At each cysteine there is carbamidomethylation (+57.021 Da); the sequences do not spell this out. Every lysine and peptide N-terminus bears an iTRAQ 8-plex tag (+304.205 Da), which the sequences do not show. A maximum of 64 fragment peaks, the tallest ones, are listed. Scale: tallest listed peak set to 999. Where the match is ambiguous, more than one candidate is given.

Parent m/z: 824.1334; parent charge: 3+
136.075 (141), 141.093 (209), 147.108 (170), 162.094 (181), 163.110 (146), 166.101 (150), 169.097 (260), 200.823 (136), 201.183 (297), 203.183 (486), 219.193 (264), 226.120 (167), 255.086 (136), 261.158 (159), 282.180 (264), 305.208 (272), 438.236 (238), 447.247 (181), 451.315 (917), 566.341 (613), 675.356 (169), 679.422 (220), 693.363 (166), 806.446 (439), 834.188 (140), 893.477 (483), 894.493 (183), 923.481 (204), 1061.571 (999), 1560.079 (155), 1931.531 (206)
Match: TAESISPAILFIDELDK
Match confidence: near certain
Species: Microcystis aeruginosa
Order not shown by the fragments: T1-S4, P7-A8, I9-I12, D13-E14
Peak identities:
136.075 141 unknown
141.093 209 unknown
147.108 170 unknown
162.094 181 unknown
163.110 146 unknown
166.101 150 unknown
169.097 260 internal PA
200.823 136 unknown
201.183 297 unknown
203.183 486 unknown
219.193 264 unknown
226.120 167 unknown
255.086 136 unknown
261.158 159 internal LF
282.180 264 internal PAI
305.208 272 intact tag
438.236 238 unknown
447.247 181 unknown
451.315 917 y1+
566.341 613 y2+
675.356 169 b4-H2O+
679.422 220 y3+
693.363 166 b4+
806.446 439 b5+
834.188 140 unknown
893.477 483 b6+
894.493 183 unknown
923.481 204 y5+
1061.571 999 b8+
1560.079 155 unknown
1931.531 206 unknown

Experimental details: The sample was obtained from Microcystis aeruginosa. Experimental condition: strain: FACHB-905; material: cells; medium: BG-11 with varied phosphorus; time: 7 days; mixed conditions: phosphorus 5.4 mg/L (2 replicates), 0.054 mg/L (3 replicates), 0 mg/L (3 replicates); fraction: SCX fraction 8. enzyme=trypsin. How were the spectra acquired? On Q Exactive HF, using HCD.